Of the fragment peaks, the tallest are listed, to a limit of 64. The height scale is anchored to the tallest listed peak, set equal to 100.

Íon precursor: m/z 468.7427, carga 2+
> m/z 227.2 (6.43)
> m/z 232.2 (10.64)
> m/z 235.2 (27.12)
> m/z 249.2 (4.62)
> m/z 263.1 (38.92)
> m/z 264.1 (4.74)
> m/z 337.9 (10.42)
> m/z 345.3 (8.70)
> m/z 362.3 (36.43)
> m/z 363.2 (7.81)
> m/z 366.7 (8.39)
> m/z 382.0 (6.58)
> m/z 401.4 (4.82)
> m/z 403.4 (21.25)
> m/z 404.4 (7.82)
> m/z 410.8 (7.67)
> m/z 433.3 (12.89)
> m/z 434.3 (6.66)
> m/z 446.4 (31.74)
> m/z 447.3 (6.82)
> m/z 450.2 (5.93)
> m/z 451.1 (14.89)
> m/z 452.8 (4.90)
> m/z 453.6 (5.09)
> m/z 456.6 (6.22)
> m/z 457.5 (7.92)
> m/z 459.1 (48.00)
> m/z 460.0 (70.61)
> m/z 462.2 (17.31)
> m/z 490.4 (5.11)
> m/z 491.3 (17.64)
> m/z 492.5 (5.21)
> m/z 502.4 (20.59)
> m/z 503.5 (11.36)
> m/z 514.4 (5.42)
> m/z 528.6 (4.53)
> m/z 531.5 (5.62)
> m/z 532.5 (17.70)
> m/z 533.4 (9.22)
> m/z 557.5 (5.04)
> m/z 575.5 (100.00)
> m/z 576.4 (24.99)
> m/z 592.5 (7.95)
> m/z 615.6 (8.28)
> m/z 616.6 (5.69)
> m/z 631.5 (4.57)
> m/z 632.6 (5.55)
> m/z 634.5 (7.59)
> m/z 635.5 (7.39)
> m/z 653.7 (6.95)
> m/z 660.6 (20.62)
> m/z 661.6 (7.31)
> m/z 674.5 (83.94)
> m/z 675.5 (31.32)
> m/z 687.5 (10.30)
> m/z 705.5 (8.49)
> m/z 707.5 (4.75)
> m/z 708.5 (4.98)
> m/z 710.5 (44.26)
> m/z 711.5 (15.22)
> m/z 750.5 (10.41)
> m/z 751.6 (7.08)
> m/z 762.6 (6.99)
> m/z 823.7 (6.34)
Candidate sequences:
#1 DFVETIGR | 99%
Formula: C41H65N11O14 | Precursor error: -0.4 ppm | Backbone bonds with an ion: 6 of 7 | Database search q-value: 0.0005 | Order not shown by the fragments: D1-F2
Annotated peaks:
> m/z 227.2 (6.43) <?>
> m/z 232.2 (10.64) <y2>
> m/z 235.2 (27.12) <a2>
> m/z 249.2 (4.62) <?>
> m/z 263.1 (38.92) <b2>
> m/z 264.1 (4.74) <?>
> m/z 337.9 (10.42) <y6 2+>
> m/z 345.3 (8.70) <y3>
> m/z 362.3 (36.43) <b3>
> m/z 363.2 (7.81) <b3 isotope>
> m/z 366.7 (8.39) <?>
> m/z 382.0 (6.58) <?>
> m/z 401.4 (4.82) <?>
> m/z 403.4 (21.25) <?>
> m/z 404.4 (7.82) <?>
> m/z 410.8 (7.67) <?>
> m/z 433.3 (12.89) <?>
> m/z 434.3 (6.66) <?>
> m/z 446.4 (31.74) <y4>
> m/z 447.3 (6.82) <y4 isotope>
> m/z 450.2 (5.93) <?>
> m/z 451.1 (14.89) <?>
> m/z 452.8 (4.90) <?>
> m/z 453.6 (5.09) <?>
> m/z 456.6 (6.22) <?>
> m/z 457.5 (7.92) <?>
> m/z 459.1 (48.00) <?>
> m/z 460.0 (70.61) <parent-H2O 2+>
> m/z 462.2 (17.31) <?>
> m/z 490.4 (5.11) <?>
> m/z 491.3 (17.64) <b4>
> m/z 492.5 (5.21) <b4 isotope>
> m/z 502.4 (20.59) <?>
> m/z 503.5 (11.36) <?>
> m/z 514.4 (5.42) <?>
> m/z 528.6 (4.53) <?>
> m/z 531.5 (5.62) <?>
> m/z 532.5 (17.70) <?>
> m/z 533.4 (9.22) <?>
> m/z 557.5 (5.04) <y5-H2O>
> m/z 575.5 (100.00) <y5>
> m/z 576.4 (24.99) <y5 isotope>
> m/z 592.5 (7.95) <b5>
> m/z 615.6 (8.28) <?>
> m/z 616.6 (5.69) <?>
> m/z 631.5 (4.57) <?>
> m/z 632.6 (5.55) <?>
> m/z 634.5 (7.59) <?>
> m/z 635.5 (7.39) <?>
> m/z 653.7 (6.95) <?>
> m/z 660.6 (20.62) <?>
> m/z 661.6 (7.31) <?>
> m/z 674.5 (83.94) <y6>
> m/z 675.5 (31.32) <y6 isotope>
> m/z 687.5 (10.30) <b6-H2O>
> m/z 705.5 (8.49) <b6>
> m/z 707.5 (4.75) <?>
> m/z 708.5 (4.98) <?>
> m/z 710.5 (44.26) <?>
> m/z 711.5 (15.22) <?>
> m/z 750.5 (10.41) <?>
> m/z 751.6 (7.08) <?>
> m/z 762.6 (6.99) <b7>
> m/z 823.7 (6.34) <?>

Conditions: The biological material was derived from Selaginella moellendorffii. Experimental condition: run type: fraction series; material: green tissue; extract: native protein extract, size exclusion chromatography; fraction: SEC fraction 23. enzyme=trypsin. Recorded on Orbitrap Fusion Lumos. Fragment m/z values are accurate only to about 0.5.